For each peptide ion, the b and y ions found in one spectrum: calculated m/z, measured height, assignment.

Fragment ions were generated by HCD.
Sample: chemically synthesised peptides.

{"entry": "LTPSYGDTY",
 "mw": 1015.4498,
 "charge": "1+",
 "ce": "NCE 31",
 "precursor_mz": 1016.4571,
 "peakList": [[802.325,1000,"y7"],[618.241,200,"y5"],[283.129,140,"y2"],[215.139,70,"b2"],[705.273,60,"y6"],[455.177,40,"y4"],[903.373,40,"y8"],[182.081,30,"y1"]]}

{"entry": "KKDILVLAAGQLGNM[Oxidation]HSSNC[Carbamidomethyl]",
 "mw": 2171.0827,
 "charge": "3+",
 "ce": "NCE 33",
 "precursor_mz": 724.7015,
 "peakList": [[179.048,1000,"y1"],[922.314,520,"y8"],[697.461,480,"b6"],[129.102,410,"b2(2+)"],[881.582,300,"b8"],[604.214,280,"y5"],[810.545,270,"b7"],[598.392,250,"b5"],[569.353,230,"b11(2+)"],[1035.398,200,"y9"],[293.091,190,"y2"],[485.308,190,"b4"],[952.619,160,"b9"],[441.295,150,"b8(2+)"],[1137.699,140,"b11"],[1009.640,130,"b10"],[257.197,120,"b2"],[865.293,90,"y7"],[476.813,80,"b9(2+)"],[518.203,80,"y9(2+)"],[751.250,80,"y6"],[372.224,60,"b3"],[405.776,60,"b7(2+)"],[1220.478,60,"y11"],[349.234,50,"b6(2+)"],[505.324,50,"b10(2+)"],[380.123,40,"y3"],[467.155,40,"y4"],[461.661,30,"y8(2+)"],[625.895,30,"b12(2+)"],[1291.515,30,"y12"],[582.232,20,"y10(2+)"]]}

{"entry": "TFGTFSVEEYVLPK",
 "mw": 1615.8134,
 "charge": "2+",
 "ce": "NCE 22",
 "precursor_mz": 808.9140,
 "peakList": [[244.166,1000,"y2"],[1063.567,670,"y9"],[249.123,610,"b2"],[1368.705,580,"y12"],[877.467,530,"y7"],[357.250,520,"y3"],[1210.635,480,"y10"],[407.193,370,"b4"],[976.535,270,"y8"],[306.145,200,"b3"],[554.261,180,"b5"],[619.381,140,"y5"],[748.424,140,"y6"],[684.856,120,"y12(2+)"],[1260.578,110,"b11"],[1373.662,110,"b12"],[456.318,100,"y4"],[1311.683,100,"y11"],[758.390,90,"y13(2+)"],[740.361,80,"b7"],[605.821,60,"y10(2+)"],[641.293,50,"b6"],[147.113,40,"y1"],[998.447,40,"b9"],[1161.510,40,"b10"],[869.404,30,"b8"],[656.345,20,"y11(2+)"]]}

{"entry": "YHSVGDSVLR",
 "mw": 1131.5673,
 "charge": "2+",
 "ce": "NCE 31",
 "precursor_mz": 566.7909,
 "peakList": [[832.452,1000,"y8"],[301.130,940,"b2"],[485.259,500,"y9(2+)"],[745.420,200,"y7"],[646.352,180,"y6"],[474.303,150,"y4"],[388.162,130,"b3"],[175.119,60,"y1"],[589.330,20,"y5"],[659.278,20,"b6"],[487.230,10,"b4"],[969.511,10,"y9"]]}

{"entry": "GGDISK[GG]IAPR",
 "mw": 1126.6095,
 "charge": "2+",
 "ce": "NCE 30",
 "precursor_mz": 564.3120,
 "peakList": [[785.463,1000,"y6"],[272.172,470,"y2"],[343.209,460,"y3"],[456.293,400,"y4"],[507.291,270,"y8(2+)"],[698.431,260,"y5"],[230.077,250,"b3"],[393.235,110,"y6(2+)"],[449.777,110,"y7(2+)"],[856.452,90,"b8"],[535.801,80,"y9(2+)"],[672.331,80,"b6"],[898.547,80,"y7"],[175.119,70,"y1"],[115.050,60,"b2"],[343.161,60,"b4"],[430.193,60,"b5"],[349.719,30,"y5(2+)"],[1013.574,30,"y8"]]}